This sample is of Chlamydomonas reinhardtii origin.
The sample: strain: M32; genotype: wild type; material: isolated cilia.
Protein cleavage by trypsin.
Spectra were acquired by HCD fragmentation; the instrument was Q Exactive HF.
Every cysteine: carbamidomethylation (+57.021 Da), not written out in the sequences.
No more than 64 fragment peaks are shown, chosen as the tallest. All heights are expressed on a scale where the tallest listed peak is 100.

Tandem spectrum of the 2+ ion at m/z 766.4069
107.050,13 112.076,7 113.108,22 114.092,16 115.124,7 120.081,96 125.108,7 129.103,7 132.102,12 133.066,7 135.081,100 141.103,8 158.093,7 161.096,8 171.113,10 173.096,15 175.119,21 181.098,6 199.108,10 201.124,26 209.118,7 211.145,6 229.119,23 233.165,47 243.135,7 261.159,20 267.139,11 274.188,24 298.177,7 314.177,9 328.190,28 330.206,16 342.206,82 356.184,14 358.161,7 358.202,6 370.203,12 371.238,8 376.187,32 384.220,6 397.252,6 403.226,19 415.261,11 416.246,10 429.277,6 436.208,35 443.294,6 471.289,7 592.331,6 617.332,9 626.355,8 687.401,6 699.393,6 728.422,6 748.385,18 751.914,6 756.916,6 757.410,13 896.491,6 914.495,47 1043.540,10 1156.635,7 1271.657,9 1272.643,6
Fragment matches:
175.119 → y1 +R
274.188 → y2 +V
403.226 → y3 +E
617.332 → y5 +VD
914.495 → y8 +PTV
1043.540 → y9 +E
1156.635 → y10 +L
1271.657 → y11 +D
261.159 → b2 +FL
376.187 → b3 +D
158.093 → y1-NH3
896.491 → y8-H2O
233.165 → a2
757.410 → prec-H2O^2
298.177 → int PTV
358.161 → int DLE
120.081 → immonium F
First choice: FLDLEPTVVDEVR
Confidence in the match: secure
Runners-up: none in contention
Chemical formula: C69H110N16O23 | Precursor error: +4.1 ppm | Cleavages seen: 8 of 12 | Order not shown by the fragments: F1-L2, P6-V8, V9-D10